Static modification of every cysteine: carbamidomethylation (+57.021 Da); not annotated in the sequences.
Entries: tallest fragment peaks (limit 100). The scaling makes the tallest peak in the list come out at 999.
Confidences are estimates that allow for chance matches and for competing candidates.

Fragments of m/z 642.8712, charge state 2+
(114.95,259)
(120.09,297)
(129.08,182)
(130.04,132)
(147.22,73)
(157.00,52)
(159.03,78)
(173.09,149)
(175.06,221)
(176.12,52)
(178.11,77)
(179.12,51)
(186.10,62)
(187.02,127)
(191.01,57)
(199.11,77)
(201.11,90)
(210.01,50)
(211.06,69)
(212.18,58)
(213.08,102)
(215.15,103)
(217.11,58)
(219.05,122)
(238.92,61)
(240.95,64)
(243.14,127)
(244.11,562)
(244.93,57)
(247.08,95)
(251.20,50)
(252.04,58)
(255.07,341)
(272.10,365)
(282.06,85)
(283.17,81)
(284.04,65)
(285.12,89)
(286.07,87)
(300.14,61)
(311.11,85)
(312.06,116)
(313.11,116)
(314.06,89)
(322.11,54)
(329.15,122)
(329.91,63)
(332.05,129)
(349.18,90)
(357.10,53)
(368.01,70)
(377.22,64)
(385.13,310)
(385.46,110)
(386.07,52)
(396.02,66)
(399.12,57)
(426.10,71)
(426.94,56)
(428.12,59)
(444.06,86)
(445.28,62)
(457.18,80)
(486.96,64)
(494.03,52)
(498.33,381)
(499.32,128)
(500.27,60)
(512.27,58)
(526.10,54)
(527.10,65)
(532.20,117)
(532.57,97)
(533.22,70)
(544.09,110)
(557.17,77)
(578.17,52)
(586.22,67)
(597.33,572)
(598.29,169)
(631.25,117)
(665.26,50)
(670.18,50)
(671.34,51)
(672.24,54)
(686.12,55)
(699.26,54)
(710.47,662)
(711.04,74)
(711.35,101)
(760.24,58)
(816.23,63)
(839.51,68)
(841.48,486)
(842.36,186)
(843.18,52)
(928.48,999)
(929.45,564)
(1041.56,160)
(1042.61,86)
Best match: GGELSMLVLLPR (99%)
Modifications: none
Calculated mass: 1283.7271 Da
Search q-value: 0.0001
Peak labels:
| m/z | ion |
|---|---|
| 114.95 | b2 |
| 157.00 | y1-H2O |
| 175.06 | y1 |
| 244.11 | b3 |
| 255.07 | y2-NH3 |
| 272.10 | y2 |
| 329.15 | a4 |
| 357.10 | b4 |
| 385.13 | y3 |
| 426.10 | b5-H2O |
| 444.06 | b5 |
| 498.33 | y4 |
| 499.32 | y4 iso1 |
| 557.17 | b6-H2O |
| 597.33 | y5 |
| 598.29 | y5 iso1 |
| 670.18 | b7-H2O |
| 710.47 | y6 |
| 841.48 | y7 |
| 842.36 | y7 iso1 |
| 928.48 | y8 |
| 929.45 | y8 iso1 |
| 1041.56 | y9 |
| 1042.61 | y9 iso1 |

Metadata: Digestion: trypsin. Fragmentation mode: HCD. Fragment m/z values are accurate only to about 0.5.